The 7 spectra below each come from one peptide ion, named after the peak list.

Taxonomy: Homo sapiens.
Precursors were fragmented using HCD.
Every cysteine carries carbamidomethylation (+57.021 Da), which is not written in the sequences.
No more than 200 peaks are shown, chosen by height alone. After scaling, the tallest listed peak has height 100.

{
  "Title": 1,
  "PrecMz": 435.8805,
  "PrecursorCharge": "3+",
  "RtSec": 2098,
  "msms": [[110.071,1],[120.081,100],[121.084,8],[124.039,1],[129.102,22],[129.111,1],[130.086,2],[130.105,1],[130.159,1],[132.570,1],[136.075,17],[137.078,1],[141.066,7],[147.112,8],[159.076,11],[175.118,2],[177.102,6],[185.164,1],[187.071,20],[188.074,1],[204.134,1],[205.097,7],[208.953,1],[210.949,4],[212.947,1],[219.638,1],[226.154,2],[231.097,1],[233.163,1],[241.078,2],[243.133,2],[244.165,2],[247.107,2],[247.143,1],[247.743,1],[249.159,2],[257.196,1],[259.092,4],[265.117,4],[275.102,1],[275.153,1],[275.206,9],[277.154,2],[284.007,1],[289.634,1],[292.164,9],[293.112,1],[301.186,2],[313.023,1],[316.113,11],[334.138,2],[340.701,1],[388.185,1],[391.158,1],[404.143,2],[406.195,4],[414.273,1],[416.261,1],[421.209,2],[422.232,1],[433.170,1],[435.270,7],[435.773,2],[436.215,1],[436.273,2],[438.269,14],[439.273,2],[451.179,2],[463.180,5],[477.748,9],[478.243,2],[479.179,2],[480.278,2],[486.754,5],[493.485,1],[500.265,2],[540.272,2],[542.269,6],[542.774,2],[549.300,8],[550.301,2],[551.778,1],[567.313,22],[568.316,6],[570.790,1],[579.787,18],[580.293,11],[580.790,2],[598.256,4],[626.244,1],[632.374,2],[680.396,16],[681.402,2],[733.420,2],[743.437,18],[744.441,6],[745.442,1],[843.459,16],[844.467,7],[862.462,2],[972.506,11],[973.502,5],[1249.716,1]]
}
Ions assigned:
120.081	imm. F
121.084	imm. F isotope
129.102	y1-H2O
130.086	y1-NH3
130.105	y1-H2O isotope
136.075	imm. Y
137.078	imm. Y isotope
147.112	y1
159.076	int. GE-CO
177.102	a2
187.071	int. GE
188.074	int. GE isotope
205.097	b2
219.638	y3^2
231.097	int. EE-CO
243.133	int. LE
249.159	int. YL-CO
257.196	y2-H2O
259.092	int. EE
265.117	int. EY-CO
275.102	int. EY-H2O
275.153	y4-H2O^2
275.206	y2
277.154	int. YL
292.164	int. YK
293.112	int. EY
316.113	int. GEE
334.138	b3
340.701	y5^2
388.185	int. EYL-H2O
406.195	int. EYL
421.209	int. EYK
422.232	y6^2
438.269	y3
439.273	y3 isotope
463.180	b4
477.748	y7-H2O^2
478.243	y7-NH3^2
479.179	int. GEEY
486.754	y7^2
542.269	y8-H2O^2
542.774	y8-H2O^2 isotope
549.300	y4-H2O
550.301	y4-H2O isotope
567.313	y4
568.316	y4 isotope
579.787	y9^2
580.293	y9^2 isotope
580.790	y9^2 2nd isotope
626.244	b5
680.396	y5
681.402	y5 isotope
843.459	y6
844.467	y6 isotope
972.506	y7
973.502	y7 isotope
Interpretation: FGEEYLEYKK (confident)

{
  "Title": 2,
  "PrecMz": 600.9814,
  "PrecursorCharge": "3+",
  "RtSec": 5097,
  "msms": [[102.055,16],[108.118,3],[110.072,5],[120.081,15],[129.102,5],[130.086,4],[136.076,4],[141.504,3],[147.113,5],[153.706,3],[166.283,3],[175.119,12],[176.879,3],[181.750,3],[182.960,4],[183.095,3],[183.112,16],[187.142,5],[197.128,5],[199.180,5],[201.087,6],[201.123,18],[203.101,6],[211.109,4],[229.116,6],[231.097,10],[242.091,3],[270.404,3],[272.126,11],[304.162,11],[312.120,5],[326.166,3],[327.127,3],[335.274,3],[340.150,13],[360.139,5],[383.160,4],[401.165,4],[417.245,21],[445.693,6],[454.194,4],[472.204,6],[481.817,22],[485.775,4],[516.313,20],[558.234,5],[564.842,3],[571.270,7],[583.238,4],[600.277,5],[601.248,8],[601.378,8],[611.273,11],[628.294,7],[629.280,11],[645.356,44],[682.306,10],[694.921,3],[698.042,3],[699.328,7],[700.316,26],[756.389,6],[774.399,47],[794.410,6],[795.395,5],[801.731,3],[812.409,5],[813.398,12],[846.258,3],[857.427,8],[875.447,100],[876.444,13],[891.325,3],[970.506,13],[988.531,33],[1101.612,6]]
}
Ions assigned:
102.055	a1
175.119	y1
201.087	int. EA
201.123	a2
203.101	int. TE-CO
211.109	b2-H2O
229.116	b2
231.097	int. TE
272.126	int. AEA
304.162	y2
340.150	b3-H2O
360.139	int. TEE
401.165	int. EAEA
417.245	y3
516.313	y4
611.273	b6-H2O
629.280	b6
645.356	y5
682.306	b7-H2O
700.316	b7
756.389	y6-H2O
774.399	y6
795.395	b8-H2O
813.398	b8
875.447	y7
876.444	y7 isotope
988.531	y8
1101.612	y9
Interpretation: Q[Deamidated]VEAEAALLTEEVLER (fairly confident)

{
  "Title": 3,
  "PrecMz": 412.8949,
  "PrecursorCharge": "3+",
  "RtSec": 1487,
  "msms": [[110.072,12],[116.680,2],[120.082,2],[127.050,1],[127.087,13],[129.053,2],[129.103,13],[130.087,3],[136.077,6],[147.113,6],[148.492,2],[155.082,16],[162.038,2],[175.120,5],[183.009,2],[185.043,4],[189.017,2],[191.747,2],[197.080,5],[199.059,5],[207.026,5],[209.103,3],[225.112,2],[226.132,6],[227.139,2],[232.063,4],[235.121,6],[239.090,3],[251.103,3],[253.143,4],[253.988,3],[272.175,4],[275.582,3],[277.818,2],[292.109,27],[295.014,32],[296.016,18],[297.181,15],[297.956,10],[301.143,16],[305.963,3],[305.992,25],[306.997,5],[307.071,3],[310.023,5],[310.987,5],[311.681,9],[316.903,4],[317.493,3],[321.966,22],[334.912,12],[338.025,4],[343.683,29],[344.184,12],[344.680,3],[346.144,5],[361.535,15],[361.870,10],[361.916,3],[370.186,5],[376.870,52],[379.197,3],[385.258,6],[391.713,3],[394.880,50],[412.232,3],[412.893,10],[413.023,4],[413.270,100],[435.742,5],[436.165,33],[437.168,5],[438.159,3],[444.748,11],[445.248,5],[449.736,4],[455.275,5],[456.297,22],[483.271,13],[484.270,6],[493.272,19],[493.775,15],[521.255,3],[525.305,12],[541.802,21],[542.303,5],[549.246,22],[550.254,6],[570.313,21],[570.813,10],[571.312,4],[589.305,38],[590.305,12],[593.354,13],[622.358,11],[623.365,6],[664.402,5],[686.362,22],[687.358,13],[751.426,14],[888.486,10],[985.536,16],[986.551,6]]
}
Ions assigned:
110.072	imm. H
127.087	a2
155.082	b2
175.120	y1
272.175	y2
297.181	y5^2
361.535	y10^3
361.870	y10^3 isotope
385.258	y3
412.893	parent^3
435.742	y8-H2O^2
444.748	y8^2
445.248	y8^2 isotope
456.297	y4
493.272	y9^2
493.775	y9^2 isotope
541.802	y10^2
542.303	y10^2 isotope
570.313	y11^2
570.813	y11^2 isotope
571.312	y11^2 2nd isotope
593.354	y5
664.402	y6
751.426	y7
888.486	y8
985.536	y9
Interpretation: PGPPHSAHALPR (confident)

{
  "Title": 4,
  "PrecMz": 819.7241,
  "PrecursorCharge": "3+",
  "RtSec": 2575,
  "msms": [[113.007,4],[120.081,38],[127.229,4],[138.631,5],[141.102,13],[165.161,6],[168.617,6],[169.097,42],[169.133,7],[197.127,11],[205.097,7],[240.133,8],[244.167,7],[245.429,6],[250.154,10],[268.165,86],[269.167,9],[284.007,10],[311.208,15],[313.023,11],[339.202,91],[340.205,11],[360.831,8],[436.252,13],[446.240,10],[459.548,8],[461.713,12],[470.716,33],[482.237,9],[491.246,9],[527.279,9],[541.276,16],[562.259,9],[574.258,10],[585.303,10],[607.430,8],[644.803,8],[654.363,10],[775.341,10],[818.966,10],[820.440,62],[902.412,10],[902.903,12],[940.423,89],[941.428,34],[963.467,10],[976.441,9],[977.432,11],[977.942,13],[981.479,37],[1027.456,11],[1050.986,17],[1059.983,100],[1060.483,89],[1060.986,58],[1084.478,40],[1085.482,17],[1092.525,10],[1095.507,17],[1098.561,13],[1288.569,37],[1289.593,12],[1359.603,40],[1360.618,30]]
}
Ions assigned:
120.081	imm. F
141.102	a2
169.097	b2
169.133	int. PV-CO
197.127	int. PV
205.097	int. FG
240.133	int. APA
250.154	b3-H2O
268.165	b3
269.167	b3 isotope
311.208	a4
339.202	b4
340.205	b4 isotope
436.252	b5
461.713	y9-H2O^2
470.716	y9^2
562.259	y5
654.363	b7
902.412	y20^2
940.423	y9
941.428	y9 isotope
981.479	b12-H2O
1027.456	y10
1050.986	y23-H2O^2
1059.983	y23^2
1060.483	y23^2 isotope
1060.986	y23^2 2nd isotope
1084.478	y11
1085.482	y11 isotope
1095.507	y24^2
1098.561	b13
1288.569	y13
1359.603	y14
1360.618	y14 isotope
Interpretation: APVAPAFGGGSSVAGFGSPGSHSHTAF (fairly confident)

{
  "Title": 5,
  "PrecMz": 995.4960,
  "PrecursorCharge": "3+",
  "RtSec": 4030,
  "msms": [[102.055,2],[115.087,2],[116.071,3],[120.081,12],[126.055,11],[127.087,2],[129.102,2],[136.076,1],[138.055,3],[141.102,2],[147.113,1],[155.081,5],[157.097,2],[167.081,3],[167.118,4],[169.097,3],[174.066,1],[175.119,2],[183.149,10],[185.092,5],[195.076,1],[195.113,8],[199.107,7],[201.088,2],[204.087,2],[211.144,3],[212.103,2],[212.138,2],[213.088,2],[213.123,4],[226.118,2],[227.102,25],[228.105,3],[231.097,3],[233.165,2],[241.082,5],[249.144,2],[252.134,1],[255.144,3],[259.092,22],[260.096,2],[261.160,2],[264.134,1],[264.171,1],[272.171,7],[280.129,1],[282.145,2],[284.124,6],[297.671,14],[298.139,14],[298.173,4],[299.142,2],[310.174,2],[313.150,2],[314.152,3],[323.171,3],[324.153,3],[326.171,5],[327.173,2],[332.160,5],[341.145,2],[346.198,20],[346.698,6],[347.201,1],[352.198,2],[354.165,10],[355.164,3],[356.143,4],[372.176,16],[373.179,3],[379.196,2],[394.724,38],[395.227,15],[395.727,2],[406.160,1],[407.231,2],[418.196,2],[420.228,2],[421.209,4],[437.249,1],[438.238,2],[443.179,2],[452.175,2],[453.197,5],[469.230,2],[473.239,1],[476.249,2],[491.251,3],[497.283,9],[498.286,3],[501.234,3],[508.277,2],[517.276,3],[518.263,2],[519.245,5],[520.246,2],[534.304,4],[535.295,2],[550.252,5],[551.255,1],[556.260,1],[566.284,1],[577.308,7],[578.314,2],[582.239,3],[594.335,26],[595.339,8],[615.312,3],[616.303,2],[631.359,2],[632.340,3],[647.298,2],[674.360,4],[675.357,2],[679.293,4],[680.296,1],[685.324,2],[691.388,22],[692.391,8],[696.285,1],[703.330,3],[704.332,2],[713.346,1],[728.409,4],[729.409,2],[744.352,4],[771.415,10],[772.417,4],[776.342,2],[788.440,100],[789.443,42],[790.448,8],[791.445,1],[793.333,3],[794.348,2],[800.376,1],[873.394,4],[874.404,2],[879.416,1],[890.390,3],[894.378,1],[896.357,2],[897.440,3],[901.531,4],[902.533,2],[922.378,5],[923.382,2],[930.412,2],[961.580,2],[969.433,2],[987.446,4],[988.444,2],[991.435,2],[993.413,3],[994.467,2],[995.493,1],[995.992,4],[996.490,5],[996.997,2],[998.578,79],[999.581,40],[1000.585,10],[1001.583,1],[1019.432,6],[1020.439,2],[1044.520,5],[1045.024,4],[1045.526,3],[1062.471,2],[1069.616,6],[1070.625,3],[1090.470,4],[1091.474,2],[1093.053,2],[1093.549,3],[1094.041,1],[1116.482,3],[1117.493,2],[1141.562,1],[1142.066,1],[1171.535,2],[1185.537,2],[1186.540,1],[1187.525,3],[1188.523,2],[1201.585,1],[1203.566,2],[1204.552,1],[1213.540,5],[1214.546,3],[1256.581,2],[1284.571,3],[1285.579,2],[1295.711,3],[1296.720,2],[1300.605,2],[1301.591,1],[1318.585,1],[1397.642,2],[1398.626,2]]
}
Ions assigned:
102.055	a1
120.081	imm. F
127.087	int. GP-CO
141.102	int. AP-CO
155.081	int. GP
157.097	int. PS-CO
167.081	int. PS-H2O
167.118	int. PP-CO
169.097	int. AP
175.119	y1
183.149	int. PI-CO
185.092	int. PS
195.113	int. PP
199.107	int. PE-CO
201.088	int. EA
211.144	int. PI
212.103	int. GGP
226.118	int. PQ
227.102	int. PE
228.105	int. PE isotope
231.097	a2
233.165	int. IF-CO
241.082	b2-H2O
249.144	y4^2
255.144	y2-NH3
259.092	b2
260.096	b2 isotope
261.160	int. IF
264.134	int. PSP-H2O
272.171	y2
280.129	int. PEA-H2O
282.145	int. PSP
284.124	int. GPE
297.671	y5^2
298.139	int. PEA
298.173	y5^2 isotope
299.142	int. PEA isotope
314.152	int. FPS-H2O
323.171	int. PPQ
324.153	int. PPE
332.160	int. FPS
341.145	int. EGGP
346.198	y6^2
346.698	y6^2 isotope
347.201	y6^2 2nd isotope
354.165	b3-H2O
356.143	int. PEE
372.176	b3
373.179	b3 isotope
379.196	int. PSPP
394.724	y7^2
395.227	y7^2 isotope
395.727	y7^2 2nd isotope
421.209	int. PPPE
453.197	int. PPEE
476.249	int. PSPPP
491.251	a4
497.283	y4
498.286	y4 isotope
501.234	b4-H2O
508.277	int. PEAPI
517.276	int. PPPPQ
518.263	int. PPPPE
519.245	b4
520.246	b4 isotope
550.252	int. PPPEE
551.255	int. PPPEE isotope
577.308	y5-NH3
578.314	y5-NH3 isotope
582.239	int. PPEEE
594.335	y5
595.339	y5 isotope
615.312	int. PPPPPE
616.303	b5
647.298	int. PPPPEE
674.360	y6-NH3
679.293	int. PPPEEE
680.296	int. PPPEEE isotope
685.324	b6-H2O
691.388	y6
692.391	y6 isotope
703.330	b6
704.332	b6 isotope
771.415	y7-NH3
772.417	y7-NH3 isotope
788.440	y7
789.443	y7 isotope
790.448	y7 2nd isotope
791.445	y7 3rd isotope
800.376	b7
879.416	b8-H2O
897.440	b8
901.531	y8
902.533	y8 isotope
995.493	parent^3
998.578	y9
999.581	y9 isotope
1000.585	y9 2nd isotope
1001.583	y9 3rd isotope
1044.520	y20^2
1045.024	y20^2 isotope
1045.526	y20^2 2nd isotope
1069.616	y10
1070.625	y10 isotope
1093.053	y21^2
1093.549	y21^2 isotope
1295.711	y12
1296.720	y12 isotope
Interpretation: EEIFPSPPPPPEEEGGPEAPIPPPPQPR (confident)

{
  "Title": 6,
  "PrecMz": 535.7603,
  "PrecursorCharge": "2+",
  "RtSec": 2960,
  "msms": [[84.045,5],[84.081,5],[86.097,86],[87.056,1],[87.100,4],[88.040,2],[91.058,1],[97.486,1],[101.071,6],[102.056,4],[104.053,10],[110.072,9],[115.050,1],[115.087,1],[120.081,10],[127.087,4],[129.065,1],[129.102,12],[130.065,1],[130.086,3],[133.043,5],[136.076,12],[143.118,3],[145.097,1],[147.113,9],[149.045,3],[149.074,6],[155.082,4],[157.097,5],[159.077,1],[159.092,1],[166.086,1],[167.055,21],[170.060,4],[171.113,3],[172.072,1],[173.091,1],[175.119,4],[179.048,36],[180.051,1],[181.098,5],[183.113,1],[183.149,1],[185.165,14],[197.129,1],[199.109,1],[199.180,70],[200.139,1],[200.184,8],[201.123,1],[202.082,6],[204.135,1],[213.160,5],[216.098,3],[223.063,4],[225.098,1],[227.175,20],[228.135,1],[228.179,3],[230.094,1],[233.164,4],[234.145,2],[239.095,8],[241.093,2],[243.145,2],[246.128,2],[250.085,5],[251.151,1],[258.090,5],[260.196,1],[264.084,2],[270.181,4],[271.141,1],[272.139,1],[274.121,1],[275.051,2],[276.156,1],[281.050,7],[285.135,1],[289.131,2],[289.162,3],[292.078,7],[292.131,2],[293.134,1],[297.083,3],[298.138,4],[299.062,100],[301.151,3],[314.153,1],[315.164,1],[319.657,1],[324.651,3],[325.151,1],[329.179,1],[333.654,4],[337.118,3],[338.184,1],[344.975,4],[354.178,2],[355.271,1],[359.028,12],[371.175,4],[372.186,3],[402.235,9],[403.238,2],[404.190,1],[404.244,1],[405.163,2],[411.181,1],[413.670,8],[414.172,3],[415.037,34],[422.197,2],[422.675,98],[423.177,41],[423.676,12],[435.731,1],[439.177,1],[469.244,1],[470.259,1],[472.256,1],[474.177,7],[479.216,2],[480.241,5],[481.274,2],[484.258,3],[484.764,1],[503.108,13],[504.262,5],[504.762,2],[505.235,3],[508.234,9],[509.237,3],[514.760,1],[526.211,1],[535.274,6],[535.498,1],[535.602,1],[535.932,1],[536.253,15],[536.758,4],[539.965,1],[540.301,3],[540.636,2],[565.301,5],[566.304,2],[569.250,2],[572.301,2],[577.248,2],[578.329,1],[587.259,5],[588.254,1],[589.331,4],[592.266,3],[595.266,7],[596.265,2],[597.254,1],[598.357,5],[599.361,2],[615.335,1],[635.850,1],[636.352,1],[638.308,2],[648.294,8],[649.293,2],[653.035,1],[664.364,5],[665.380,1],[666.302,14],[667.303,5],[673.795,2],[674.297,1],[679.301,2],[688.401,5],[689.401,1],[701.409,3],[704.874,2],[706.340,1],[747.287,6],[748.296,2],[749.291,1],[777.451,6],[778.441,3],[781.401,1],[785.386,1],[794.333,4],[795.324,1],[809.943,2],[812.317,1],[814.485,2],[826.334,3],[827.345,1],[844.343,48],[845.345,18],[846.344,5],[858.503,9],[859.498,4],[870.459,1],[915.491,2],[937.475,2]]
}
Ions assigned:
86.097	imm. L/I
87.100	imm. L/I isotope
110.072	imm. H
133.043	imm. C(cam)
159.077	int. SA
179.048	y1
180.051	y1 isotope
199.180	a2
200.184	a2 isotope
225.098	int. HS
227.175	b2
228.179	b2 isotope
230.094	int. PC-CO
246.128	int. CL-CO
250.085	y2
251.151	int. LH
258.090	int. PC
274.121	int. CL
337.118	y3
338.184	int. LHS
371.175	int. LPC
411.181	int. CLH
413.670	y7-H2O^2
414.172	y7-H2O^2 isotope
422.675	y7^2
423.177	y7^2 isotope
423.676	y7^2 2nd isotope
474.177	y4
479.216	y8^2
484.258	b4
508.234	int. PCLH
509.237	int. PCLH isotope
569.250	y5-H2O
587.259	y5
595.266	int. PCLHS
596.265	int. PCLHS isotope
666.302	int. PCLHSA
667.303	int. PCLHSA isotope
747.287	y6
748.296	y6 isotope
826.334	y7-H2O
827.345	y7-H2O isotope
844.343	y7
845.345	y7 isotope
846.344	y7 2nd isotope
Interpretation: LLPCLHSAC (confident)
Likely also present: SNVLTGLQDSSTDNR [z=3] - y1 175.119, b2 202.082, y2 289.162, b3 301.151, y3 404.190, y4 505.235, b6 572.301, y5 592.266, y6 679.301, y7 794.333

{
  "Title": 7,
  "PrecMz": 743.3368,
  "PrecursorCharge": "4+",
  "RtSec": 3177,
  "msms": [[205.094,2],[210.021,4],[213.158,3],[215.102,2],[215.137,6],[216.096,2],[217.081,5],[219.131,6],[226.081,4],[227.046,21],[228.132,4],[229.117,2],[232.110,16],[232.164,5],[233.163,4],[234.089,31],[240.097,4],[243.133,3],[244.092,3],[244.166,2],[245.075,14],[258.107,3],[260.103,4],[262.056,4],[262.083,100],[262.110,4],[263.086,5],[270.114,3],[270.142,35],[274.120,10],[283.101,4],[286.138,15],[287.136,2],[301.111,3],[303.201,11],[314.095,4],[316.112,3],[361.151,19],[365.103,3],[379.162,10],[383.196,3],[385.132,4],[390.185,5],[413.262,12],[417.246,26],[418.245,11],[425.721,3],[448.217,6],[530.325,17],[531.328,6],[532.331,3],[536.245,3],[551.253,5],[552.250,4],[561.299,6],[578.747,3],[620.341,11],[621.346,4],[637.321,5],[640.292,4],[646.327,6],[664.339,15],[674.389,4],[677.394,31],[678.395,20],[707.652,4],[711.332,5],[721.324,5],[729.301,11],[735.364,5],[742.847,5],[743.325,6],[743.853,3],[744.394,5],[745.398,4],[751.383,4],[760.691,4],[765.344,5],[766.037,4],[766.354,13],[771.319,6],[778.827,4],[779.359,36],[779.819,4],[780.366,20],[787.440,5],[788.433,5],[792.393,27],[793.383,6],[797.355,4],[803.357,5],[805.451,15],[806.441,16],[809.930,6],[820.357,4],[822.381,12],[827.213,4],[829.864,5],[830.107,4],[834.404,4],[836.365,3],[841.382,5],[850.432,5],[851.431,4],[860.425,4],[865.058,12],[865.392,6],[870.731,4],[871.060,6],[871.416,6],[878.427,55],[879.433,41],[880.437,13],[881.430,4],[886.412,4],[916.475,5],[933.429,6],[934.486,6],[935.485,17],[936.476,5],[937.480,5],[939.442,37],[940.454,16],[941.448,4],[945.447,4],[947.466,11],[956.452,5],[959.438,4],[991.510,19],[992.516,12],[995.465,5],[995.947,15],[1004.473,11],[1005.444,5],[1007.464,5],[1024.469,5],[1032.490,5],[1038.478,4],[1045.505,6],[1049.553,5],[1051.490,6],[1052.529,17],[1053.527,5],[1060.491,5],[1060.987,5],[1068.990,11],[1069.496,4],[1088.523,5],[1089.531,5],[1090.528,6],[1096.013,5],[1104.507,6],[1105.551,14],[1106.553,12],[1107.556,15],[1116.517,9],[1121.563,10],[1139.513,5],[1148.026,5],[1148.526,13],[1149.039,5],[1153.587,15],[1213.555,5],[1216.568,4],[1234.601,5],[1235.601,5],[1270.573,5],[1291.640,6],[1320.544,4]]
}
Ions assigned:
219.131	y2
234.089	a2
262.083	b2
263.086	b2 isotope
286.138	int. VAD
316.112	int. ADE
361.151	b3
379.162	y3
448.217	int. FGDK
620.341	y5
621.346	y5 isotope
637.321	y11-NH3^2
735.364	y6
792.393	y7
809.930	y14^2
870.731	y23^3
871.060	y23^3 isotope
939.442	y8
947.466	y16^2
995.465	y17-H2O^2
995.947	y17-NH3^2
1004.473	y17^2
1052.529	y9
1053.527	y9 isotope
1060.491	y18-NH3^2
1060.987	y18-NH3^2 isotope
1068.990	y18^2
1069.496	y18^2 isotope
1096.013	y19-NH3^2
1104.507	y19^2
1139.513	y20-NH3^2
1148.026	y20^2
1148.526	y20^2 isotope
1153.587	y10
Interpretation: TCVADESAENCDKSLHTLFGDKLCTV (confident)